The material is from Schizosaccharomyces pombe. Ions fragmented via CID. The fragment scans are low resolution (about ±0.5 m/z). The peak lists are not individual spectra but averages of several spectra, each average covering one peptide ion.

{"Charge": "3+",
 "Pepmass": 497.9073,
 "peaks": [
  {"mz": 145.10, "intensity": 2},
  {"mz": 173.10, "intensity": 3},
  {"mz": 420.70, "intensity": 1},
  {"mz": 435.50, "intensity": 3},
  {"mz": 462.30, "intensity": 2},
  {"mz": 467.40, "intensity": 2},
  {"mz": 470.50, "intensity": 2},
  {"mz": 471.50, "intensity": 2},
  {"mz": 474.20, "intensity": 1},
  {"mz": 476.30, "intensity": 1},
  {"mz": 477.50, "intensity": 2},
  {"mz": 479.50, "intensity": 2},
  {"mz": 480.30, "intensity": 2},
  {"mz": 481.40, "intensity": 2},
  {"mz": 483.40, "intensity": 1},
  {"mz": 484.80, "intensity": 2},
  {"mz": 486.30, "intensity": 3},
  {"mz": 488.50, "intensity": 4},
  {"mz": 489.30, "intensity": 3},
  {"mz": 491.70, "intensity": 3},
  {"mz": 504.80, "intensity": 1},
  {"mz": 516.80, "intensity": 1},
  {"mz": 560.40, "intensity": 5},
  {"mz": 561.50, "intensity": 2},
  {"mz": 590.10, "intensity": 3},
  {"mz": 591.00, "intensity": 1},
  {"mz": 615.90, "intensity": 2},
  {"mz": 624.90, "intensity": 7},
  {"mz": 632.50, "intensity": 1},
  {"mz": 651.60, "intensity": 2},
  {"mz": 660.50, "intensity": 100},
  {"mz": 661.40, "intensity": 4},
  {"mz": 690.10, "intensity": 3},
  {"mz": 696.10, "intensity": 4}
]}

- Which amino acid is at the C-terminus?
  Lysine, symbol K.

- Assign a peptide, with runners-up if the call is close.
  TAAESVTSAFEHNK (prob. 99%)

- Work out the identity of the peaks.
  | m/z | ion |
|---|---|
| 560.40 | y10++ |
| 624.90 | y11++ |
| 660.50 | y12++ |
| 696.10 | y13++ |
| 173.10 | b2+ |

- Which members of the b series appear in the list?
  b2.